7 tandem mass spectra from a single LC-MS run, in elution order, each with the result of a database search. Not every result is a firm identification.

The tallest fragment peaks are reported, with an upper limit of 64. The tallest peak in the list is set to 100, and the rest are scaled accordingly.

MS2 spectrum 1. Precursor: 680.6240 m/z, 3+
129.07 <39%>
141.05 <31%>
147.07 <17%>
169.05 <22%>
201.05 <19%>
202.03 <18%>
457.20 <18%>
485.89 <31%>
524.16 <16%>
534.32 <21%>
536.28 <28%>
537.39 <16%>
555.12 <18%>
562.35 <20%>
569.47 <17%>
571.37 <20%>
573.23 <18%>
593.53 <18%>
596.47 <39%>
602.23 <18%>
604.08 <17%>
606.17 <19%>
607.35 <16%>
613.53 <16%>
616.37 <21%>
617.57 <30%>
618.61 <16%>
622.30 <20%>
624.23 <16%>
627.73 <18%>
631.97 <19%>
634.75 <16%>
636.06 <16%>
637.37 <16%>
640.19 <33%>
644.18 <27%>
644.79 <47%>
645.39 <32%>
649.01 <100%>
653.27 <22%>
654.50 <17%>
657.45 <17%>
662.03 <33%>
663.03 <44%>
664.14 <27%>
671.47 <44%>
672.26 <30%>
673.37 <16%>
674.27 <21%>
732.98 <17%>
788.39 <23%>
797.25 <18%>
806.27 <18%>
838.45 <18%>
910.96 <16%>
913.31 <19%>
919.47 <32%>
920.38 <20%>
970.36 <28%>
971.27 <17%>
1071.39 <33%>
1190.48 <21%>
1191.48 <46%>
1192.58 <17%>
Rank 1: NSGSTETEYTGPSGDH[Carbamidomethyl]TSR (doubtful); alternatively NSGSTETEYTGPSGD[Carbamidomethyl]HTSR (doubtful)
Identified fragments for the first candidate:
129.07 <39%> [?]
141.05 <31%> [?]
147.07 <17%> [?]
169.05 <22%> [?]
201.05 <19%> [?]
202.03 <18%> [?]
457.20 <18%> [y8++]
485.89 <31%> [y9++]
524.16 <16%> [?]
534.32 <21%> [?]
536.28 <28%> [?]
537.39 <16%> [?]
555.12 <18%> [b11-H2O++]
562.35 <20%> [?]
569.47 <17%> [?]
571.37 <20%> [?]
573.23 <18%> [?]
593.53 <18%> [?]
596.47 <39%> [?]
602.23 <18%> [?]
604.08 <17%> [?]
606.17 <19%> [?]
607.35 <16%> [?]
613.53 <16%> [?]
616.37 <21%> [?]
617.57 <30%> [y11++]
618.61 <16%> [?]
622.30 <20%> [?]
624.23 <16%> [?]
627.73 <18%> [?]
631.97 <19%> [?]
634.75 <16%> [?]
636.06 <16%> [?]
637.37 <16%> [?]
640.19 <33%> [?]
644.18 <27%> [?]
644.79 <47%> [?]
645.39 <32%> [?]
649.01 <100%> [?]
653.27 <22%> [?]
654.50 <17%> [?]
657.45 <17%> [?]
662.03 <33%> [?]
663.03 <44%> [?]
664.14 <27%> [?]
671.47 <44%> [?]
672.26 <30%> [?]
673.37 <16%> [?]
674.27 <21%> [?]
732.98 <17%> [y13++]
788.39 <23%> [y14-H2O++ or b8-H2O]
797.25 <18%> [y14++]
806.27 <18%> [b8]
838.45 <18%> [?]
910.96 <16%> [?]
913.31 <19%> [y8]
919.47 <32%> [?]
920.38 <20%> [?]
970.36 <28%> [y9]
971.27 <17%> [y9 13C]
1071.39 <33%> [y10]
1190.48 <21%> [?]
1191.48 <46%> [?]
1192.58 <17%> [?]

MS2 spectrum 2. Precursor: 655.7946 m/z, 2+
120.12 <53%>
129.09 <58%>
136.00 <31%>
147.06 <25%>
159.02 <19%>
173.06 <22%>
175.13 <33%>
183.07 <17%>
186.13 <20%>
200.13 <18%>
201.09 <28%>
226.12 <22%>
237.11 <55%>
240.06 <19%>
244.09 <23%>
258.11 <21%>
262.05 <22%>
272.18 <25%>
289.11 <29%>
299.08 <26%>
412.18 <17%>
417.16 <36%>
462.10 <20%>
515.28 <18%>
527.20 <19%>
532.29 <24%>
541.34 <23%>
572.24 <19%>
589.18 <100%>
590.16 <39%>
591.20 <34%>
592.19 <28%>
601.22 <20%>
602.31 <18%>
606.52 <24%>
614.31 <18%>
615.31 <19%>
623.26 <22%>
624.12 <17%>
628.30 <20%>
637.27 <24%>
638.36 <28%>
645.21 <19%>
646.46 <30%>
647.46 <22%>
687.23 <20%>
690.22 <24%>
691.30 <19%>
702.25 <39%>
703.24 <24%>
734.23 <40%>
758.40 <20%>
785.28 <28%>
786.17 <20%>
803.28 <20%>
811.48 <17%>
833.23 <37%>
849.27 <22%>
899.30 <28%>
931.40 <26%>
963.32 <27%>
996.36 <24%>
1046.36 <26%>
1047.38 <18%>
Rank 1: EAFNM[Oxidation]ID[Carbamidomethyl]QNR (leaning)
Identified fragments:
120.12 <53%> [imm(F)]
129.09 <58%> [?]
136.00 <31%> [?]
147.06 <25%> [?]
159.02 <19%> [?]
173.06 <22%> [a2]
175.13 <33%> [y1]
183.07 <17%> [b2-H2O]
186.13 <20%> [?]
200.13 <18%> [?]
201.09 <28%> [b2]
226.12 <22%> [?]
237.11 <55%> [?]
240.06 <19%> [?]
244.09 <23%> [?]
258.11 <21%> [?]
262.05 <22%> [?]
272.18 <25%> [?]
289.11 <29%> [y2]
299.08 <26%> [?]
412.18 <17%> [?]
417.16 <36%> [y3]
462.10 <20%> [b4]
515.28 <18%> [?]
527.20 <19%> [?]
532.29 <24%> [?]
541.34 <23%> [?]
572.24 <19%> [?]
589.18 <100%> [y4]
590.16 <39%> [y4 13C]
591.20 <34%> [?]
592.19 <28%> [?]
601.22 <20%> [?]
602.31 <18%> [?]
606.52 <24%> [?]
614.31 <18%> [?]
615.31 <19%> [?]
623.26 <22%> [?]
624.12 <17%> [?]
628.30 <20%> [?]
637.27 <24%> [?]
638.36 <28%> [?]
645.21 <19%> [?]
646.46 <30%> [prec-H2O++]
647.46 <22%> [?]
687.23 <20%> [?]
690.22 <24%> [?]
691.30 <19%> [?]
702.25 <39%> [y5]
703.24 <24%> [?]
734.23 <40%> [?]
758.40 <20%> [?]
785.28 <28%> [?]
786.17 <20%> [?]
803.28 <20%> [?]
811.48 <17%> [?]
833.23 <37%> [?]
849.27 <22%> [y6]
899.30 <28%> [?]
931.40 <26%> [?]
963.32 <27%> [y7]
996.36 <24%> [?]
1046.36 <26%> [?]
1047.38 <18%> [?]

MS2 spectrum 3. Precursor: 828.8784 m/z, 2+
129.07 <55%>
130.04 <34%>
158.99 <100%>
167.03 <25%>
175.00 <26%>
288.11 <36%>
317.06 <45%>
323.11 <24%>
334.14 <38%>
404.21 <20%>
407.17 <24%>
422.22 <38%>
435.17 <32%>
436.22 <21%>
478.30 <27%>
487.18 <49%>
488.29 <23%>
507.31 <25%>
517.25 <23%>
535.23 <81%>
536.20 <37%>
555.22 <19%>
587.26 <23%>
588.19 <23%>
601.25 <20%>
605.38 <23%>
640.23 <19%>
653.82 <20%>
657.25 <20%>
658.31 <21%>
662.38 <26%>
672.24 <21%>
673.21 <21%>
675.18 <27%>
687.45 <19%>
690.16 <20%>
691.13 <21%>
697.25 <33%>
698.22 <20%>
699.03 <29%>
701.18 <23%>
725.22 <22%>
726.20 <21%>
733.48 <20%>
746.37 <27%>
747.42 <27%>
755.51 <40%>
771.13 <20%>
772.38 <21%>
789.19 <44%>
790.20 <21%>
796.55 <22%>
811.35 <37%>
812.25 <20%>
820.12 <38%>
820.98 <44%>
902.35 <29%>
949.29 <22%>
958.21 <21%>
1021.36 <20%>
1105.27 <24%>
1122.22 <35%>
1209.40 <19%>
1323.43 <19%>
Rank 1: KH[Carbamidomethyl]VLPNC[Carbamidomethyl]DTSNWE (leaning)
Identified fragments:
129.07 <55%> [?]
130.04 <34%> [?]
158.99 <100%> [imm(W)]
167.03 <25%> [?]
175.00 <26%> [?]
288.11 <36%> [?]
317.06 <45%> [?]
323.11 <24%> [b2]
334.14 <38%> [y2]
404.21 <20%> [b3-H2O]
407.17 <24%> [?]
422.22 <38%> [b3]
435.17 <32%> [?]
436.22 <21%> [?]
478.30 <27%> [?]
487.18 <49%> [?]
488.29 <23%> [?]
507.31 <25%> [a4]
517.25 <23%> [b4-H2O]
535.23 <81%> [y4 or b4]
536.20 <37%> [?]
555.22 <19%> [?]
587.26 <23%> [?]
588.19 <23%> [?]
601.25 <20%> [?]
605.38 <23%> [b10++]
640.23 <19%> [?]
653.82 <20%> [?]
657.25 <20%> [?]
658.31 <21%> [?]
662.38 <26%> [b11++]
672.24 <21%> [?]
673.21 <21%> [?]
675.18 <27%> [?]
687.45 <19%> [?]
690.16 <20%> [?]
691.13 <21%> [?]
697.25 <33%> [?]
698.22 <20%> [?]
699.03 <29%> [?]
701.18 <23%> [?]
725.22 <22%> [?]
726.20 <21%> [?]
733.48 <20%> [?]
746.37 <27%> [b6]
747.42 <27%> [?]
755.51 <40%> [b12++]
771.13 <20%> [?]
772.38 <21%> [?]
789.19 <44%> [?]
790.20 <21%> [?]
796.55 <22%> [?]
811.35 <37%> [?]
812.25 <20%> [?]
820.12 <38%> [prec-H2O++]
820.98 <44%> [?]
902.35 <29%> [?]
949.29 <22%> [?]
958.21 <21%> [?]
1021.36 <20%> [b8]
1105.27 <24%> [y9-NH3 or b9-NH3]
1122.22 <35%> [y9]
1209.40 <19%> [b10]
1323.43 <19%> [b11]

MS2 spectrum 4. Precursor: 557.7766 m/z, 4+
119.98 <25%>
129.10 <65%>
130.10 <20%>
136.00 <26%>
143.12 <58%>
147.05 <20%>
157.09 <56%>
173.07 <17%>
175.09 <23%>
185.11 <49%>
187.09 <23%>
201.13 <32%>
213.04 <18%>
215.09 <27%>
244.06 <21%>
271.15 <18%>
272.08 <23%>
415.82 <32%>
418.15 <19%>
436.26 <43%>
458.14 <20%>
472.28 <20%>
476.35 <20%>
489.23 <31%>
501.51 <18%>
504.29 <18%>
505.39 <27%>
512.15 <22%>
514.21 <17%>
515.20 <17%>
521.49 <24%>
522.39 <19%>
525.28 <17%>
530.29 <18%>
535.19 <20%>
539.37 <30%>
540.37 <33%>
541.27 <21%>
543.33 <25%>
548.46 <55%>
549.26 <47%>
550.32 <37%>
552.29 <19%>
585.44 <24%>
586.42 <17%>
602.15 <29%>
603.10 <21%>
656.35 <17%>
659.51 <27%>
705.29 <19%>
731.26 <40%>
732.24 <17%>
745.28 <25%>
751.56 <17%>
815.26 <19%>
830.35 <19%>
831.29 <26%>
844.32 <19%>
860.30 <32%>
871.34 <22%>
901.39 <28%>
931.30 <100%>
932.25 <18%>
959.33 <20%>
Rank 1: HGMVN[Deamidated]GDRRGPPSKPTNDYK with an M+1 precursor (leaning); alternatively HGMVNGDRRGPPSKPTNDYK with an M+2 precursor (doubtful)
Identified fragments for the first candidate:
119.98 <25%> [?]
129.10 <65%> [y1-H2O]
130.10 <20%> [?]
136.00 <26%> [imm(Y)]
143.12 <58%> [?]
147.05 <20%> [y1]
157.09 <56%> [?]
173.07 <17%> [?]
175.09 <23%> [?]
185.11 <49%> [?]
187.09 <23%> [?]
201.13 <32%> [?]
213.04 <18%> [b4++ or y3++]
215.09 <27%> [?]
244.06 <21%> [?]
271.15 <18%> [?]
272.08 <23%> [?]
415.82 <32%> [?]
418.15 <19%> [?]
436.26 <43%> [?]
458.14 <20%> [?]
472.28 <20%> [?]
476.35 <20%> [?]
489.23 <31%> [?]
501.51 <18%> [?]
504.29 <18%> [?]
505.39 <27%> [?]
512.15 <22%> [?]
514.21 <17%> [?]
515.20 <17%> [?]
521.49 <24%> [?]
522.39 <19%> [?]
525.28 <17%> [y9++]
530.29 <18%> [?]
535.19 <20%> [?]
539.37 <30%> [y4]
540.37 <33%> [b5]
541.27 <21%> [?]
543.33 <25%> [?]
548.46 <55%> [?]
549.26 <47%> [?]
550.32 <37%> [?]
552.29 <19%> [?]
585.44 <24%> [?]
586.42 <17%> [?]
602.15 <29%> [?]
603.10 <21%> [?]
656.35 <17%> [?]
659.51 <27%> [?]
705.29 <19%> [?]
731.26 <40%> [?]
732.24 <17%> [?]
745.28 <25%> [?]
751.56 <17%> [?]
815.26 <19%> [?]
830.35 <19%> [?]
831.29 <26%> [?]
844.32 <19%> [?]
860.30 <32%> [?]
871.34 <22%> [?]
901.39 <28%> [?]
931.30 <100%> [?]
932.25 <18%> [?]
959.33 <20%> [b18++]

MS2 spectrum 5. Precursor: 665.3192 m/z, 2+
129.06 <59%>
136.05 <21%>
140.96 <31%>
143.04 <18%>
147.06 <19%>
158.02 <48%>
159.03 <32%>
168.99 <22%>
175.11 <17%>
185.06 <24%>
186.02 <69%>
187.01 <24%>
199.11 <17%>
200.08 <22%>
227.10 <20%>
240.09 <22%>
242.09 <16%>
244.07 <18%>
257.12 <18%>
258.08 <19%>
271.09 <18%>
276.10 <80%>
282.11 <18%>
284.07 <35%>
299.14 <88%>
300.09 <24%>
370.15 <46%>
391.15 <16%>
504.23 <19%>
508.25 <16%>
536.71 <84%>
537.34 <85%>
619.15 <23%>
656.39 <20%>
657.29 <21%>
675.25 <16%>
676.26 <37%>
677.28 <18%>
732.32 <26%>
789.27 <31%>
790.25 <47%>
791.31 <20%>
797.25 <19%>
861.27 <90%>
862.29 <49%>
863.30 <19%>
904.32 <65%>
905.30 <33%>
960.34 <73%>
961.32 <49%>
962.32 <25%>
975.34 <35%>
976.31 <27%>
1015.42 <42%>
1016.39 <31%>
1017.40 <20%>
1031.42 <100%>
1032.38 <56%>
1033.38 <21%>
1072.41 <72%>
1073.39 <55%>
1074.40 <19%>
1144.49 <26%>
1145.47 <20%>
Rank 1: AGEPADID[Carbamidomethyl]IDTR (tentative); alternatively AGEPAD[Carbamidomethyl]IDIDTR (doubtful)
Identified fragments for the first candidate:
129.06 <59%> [b2]
136.05 <21%> [?]
140.96 <31%> [?]
143.04 <18%> [?]
147.06 <19%> [?]
158.02 <48%> [?]
159.03 <32%> [?]
168.99 <22%> [?]
175.11 <17%> [y1]
185.06 <24%> [?]
186.02 <69%> [?]
187.01 <24%> [?]
199.11 <17%> [?]
200.08 <22%> [?]
227.10 <20%> [?]
240.09 <22%> [b3-H2O]
242.09 <16%> [?]
244.07 <18%> [?]
257.12 <18%> [?]
258.08 <19%> [b3 or y2-H2O]
271.09 <18%> [?]
276.10 <80%> [y2]
282.11 <18%> [?]
284.07 <35%> [?]
299.14 <88%> [?]
300.09 <24%> [?]
370.15 <46%> [?]
391.15 <16%> [y3]
504.23 <19%> [y4]
508.25 <16%> [?]
536.71 <84%> [y9++]
537.34 <85%> [?]
619.15 <23%> [?]
656.39 <20%> [prec-H2O++]
657.29 <21%> [?]
675.25 <16%> [?]
676.26 <37%> [y5]
677.28 <18%> [y5 13C]
732.32 <26%> [?]
789.27 <31%> [y6]
790.25 <47%> [?]
791.31 <20%> [?]
797.25 <19%> [?]
861.27 <90%> [?]
862.29 <49%> [?]
863.30 <19%> [?]
904.32 <65%> [y7]
905.30 <33%> [y7 13C]
960.34 <73%> [?]
961.32 <49%> [?]
962.32 <25%> [?]
975.34 <35%> [y8]
976.31 <27%> [y8 13C]
1015.42 <42%> [?]
1016.39 <31%> [?]
1017.40 <20%> [?]
1031.42 <100%> [?]
1032.38 <56%> [?]
1033.38 <21%> [?]
1072.41 <72%> [y9]
1073.39 <55%> [y9 13C]
1074.40 <19%> [?]
1144.49 <26%> [?]
1145.47 <20%> [?]

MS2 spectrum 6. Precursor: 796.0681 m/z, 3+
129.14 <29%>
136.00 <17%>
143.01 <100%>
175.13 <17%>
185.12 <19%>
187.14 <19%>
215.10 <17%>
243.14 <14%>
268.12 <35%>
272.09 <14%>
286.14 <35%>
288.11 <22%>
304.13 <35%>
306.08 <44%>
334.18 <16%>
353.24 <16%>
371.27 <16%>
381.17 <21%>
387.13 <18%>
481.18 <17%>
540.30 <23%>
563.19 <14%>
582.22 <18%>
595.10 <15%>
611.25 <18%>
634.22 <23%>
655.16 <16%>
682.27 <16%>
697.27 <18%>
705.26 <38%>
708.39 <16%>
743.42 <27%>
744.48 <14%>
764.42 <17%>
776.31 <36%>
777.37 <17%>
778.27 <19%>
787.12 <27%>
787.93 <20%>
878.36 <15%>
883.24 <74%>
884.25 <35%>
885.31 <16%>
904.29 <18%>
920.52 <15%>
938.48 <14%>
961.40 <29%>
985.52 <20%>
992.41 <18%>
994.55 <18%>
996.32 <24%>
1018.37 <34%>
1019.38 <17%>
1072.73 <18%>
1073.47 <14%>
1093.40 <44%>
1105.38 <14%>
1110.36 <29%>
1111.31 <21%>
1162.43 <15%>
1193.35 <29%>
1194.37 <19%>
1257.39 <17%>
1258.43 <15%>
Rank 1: LATIPTGGGAVAASGGSGGGAAAAE[Carbamidomethyl]ETK (doubtful); alternatively LATIPTGGGAVAASGGSGGGAAAAEE[Carbamidomethyl]TK (doubtful)
Identified fragments for the first candidate:
129.14 <29%> [?]
136.00 <17%> [?]
143.01 <100%> [?]
175.13 <17%> [?]
185.12 <19%> [b2]
187.14 <19%> [?]
215.10 <17%> [?]
243.14 <14%> [?]
268.12 <35%> [b3-H2O]
272.09 <14%> [?]
286.14 <35%> [b3]
288.11 <22%> [?]
304.13 <35%> [?]
306.08 <44%> [?]
334.18 <16%> [?]
353.24 <16%> [y6++]
371.27 <16%> [?]
381.17 <21%> [b4-H2O]
387.13 <18%> [?]
481.18 <17%> [y10++]
540.30 <23%> [?]
563.19 <14%> [y4]
582.22 <18%> [?]
595.10 <15%> [?]
611.25 <18%> [?]
634.22 <23%> [y5]
655.16 <16%> [?]
682.27 <16%> [?]
697.27 <18%> [?]
705.26 <38%> [y6]
708.39 <16%> [?]
743.42 <27%> [?]
744.48 <14%> [?]
764.42 <17%> [?]
776.31 <36%> [y7]
777.37 <17%> [y7 13C]
778.27 <19%> [?]
787.12 <27%> [?]
787.93 <20%> [?]
878.36 <15%> [?]
883.24 <74%> [?]
884.25 <35%> [?]
885.31 <16%> [?]
904.29 <18%> [y9]
920.52 <15%> [b11-H2O]
938.48 <14%> [b11]
961.40 <29%> [y10]
985.52 <20%> [y24-H2O++]
992.41 <18%> [?]
994.55 <18%> [y24++]
996.32 <24%> [?]
1018.37 <34%> [y11]
1019.38 <17%> [y11 13C]
1072.73 <18%> [?]
1073.47 <14%> [?]
1093.40 <44%> [?]
1105.38 <14%> [y12]
1110.36 <29%> [?]
1111.31 <21%> [?]
1162.43 <15%> [y13]
1193.35 <29%> [?]
1194.37 <19%> [?]
1257.39 <17%> [?]
1258.43 <15%> [?]

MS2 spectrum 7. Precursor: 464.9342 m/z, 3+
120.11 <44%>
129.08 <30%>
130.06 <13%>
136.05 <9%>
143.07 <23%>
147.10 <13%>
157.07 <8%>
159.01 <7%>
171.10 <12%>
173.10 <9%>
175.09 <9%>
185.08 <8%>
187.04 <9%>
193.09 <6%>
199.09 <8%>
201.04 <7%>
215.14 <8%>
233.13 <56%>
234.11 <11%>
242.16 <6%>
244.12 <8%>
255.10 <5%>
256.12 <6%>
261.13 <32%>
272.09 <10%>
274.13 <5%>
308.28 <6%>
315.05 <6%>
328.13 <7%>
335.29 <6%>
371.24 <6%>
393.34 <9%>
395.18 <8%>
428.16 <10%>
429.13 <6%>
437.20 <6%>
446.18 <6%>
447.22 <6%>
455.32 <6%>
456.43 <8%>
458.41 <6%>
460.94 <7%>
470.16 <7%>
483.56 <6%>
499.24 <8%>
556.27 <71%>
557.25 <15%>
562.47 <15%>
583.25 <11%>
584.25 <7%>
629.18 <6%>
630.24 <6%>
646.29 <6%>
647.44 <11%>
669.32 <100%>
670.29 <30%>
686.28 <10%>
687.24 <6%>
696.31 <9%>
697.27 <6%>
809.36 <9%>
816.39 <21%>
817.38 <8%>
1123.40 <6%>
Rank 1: VGIGEQLILHE[Carbamidomethyl]K (doubtful); alternatively VGIGEQLILH[Carbamidomethyl]EK (doubtful)
Identified fragments for the first candidate:
120.11 <44%> [?]
129.08 <30%> [a2 or y1-H2O]
130.06 <13%> [?]
136.05 <9%> [?]
143.07 <23%> [?]
147.10 <13%> [y1]
157.07 <8%> [b2]
159.01 <7%> [?]
171.10 <12%> [?]
173.10 <9%> [?]
175.09 <9%> [?]
185.08 <8%> [?]
187.04 <9%> [?]
193.09 <6%> [?]
199.09 <8%> [?]
201.04 <7%> [?]
215.14 <8%> [?]
233.13 <56%> [?]
234.11 <11%> [?]
242.16 <6%> [a3]
244.12 <8%> [?]
255.10 <5%> [?]
256.12 <6%> [?]
261.13 <32%> [?]
272.09 <10%> [?]
274.13 <5%> [?]
308.28 <6%> [?]
315.05 <6%> [y2-H2O]
328.13 <7%> [?]
335.29 <6%> [?]
371.24 <6%> [?]
393.34 <9%> [?]
395.18 <8%> [?]
428.16 <10%> [a5]
429.13 <6%> [?]
437.20 <6%> [?]
446.18 <6%> [?]
447.22 <6%> [?]
455.32 <6%> [?]
456.43 <8%> [?]
458.41 <6%> [?]
460.94 <7%> [?]
470.16 <7%> [y3]
483.56 <6%> [?]
499.24 <8%> [?]
556.27 <71%> [?]
557.25 <15%> [?]
562.47 <15%> [y9++]
583.25 <11%> [y4]
584.25 <7%> [?]
629.18 <6%> [?]
630.24 <6%> [?]
646.29 <6%> [?]
647.44 <11%> [y11++]
669.32 <100%> [?]
670.29 <30%> [?]
686.28 <10%> [?]
687.24 <6%> [?]
696.31 <9%> [y5]
697.27 <6%> [?]
809.36 <9%> [y6]
816.39 <21%> [?]
817.38 <8%> [?]
1123.40 <6%> [y9]

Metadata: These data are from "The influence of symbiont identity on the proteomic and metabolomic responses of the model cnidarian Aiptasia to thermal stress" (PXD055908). Organism(s): Exaiptasia diaphana. Sample details: material: host tissue fraction (symbionts removed). Digestion enzyme: trypsin. These are HCD spectra acquired on Orbitrap Fusion Lumos. Low-resolution MS/MS; allow 0.5 m/z on fragment masses.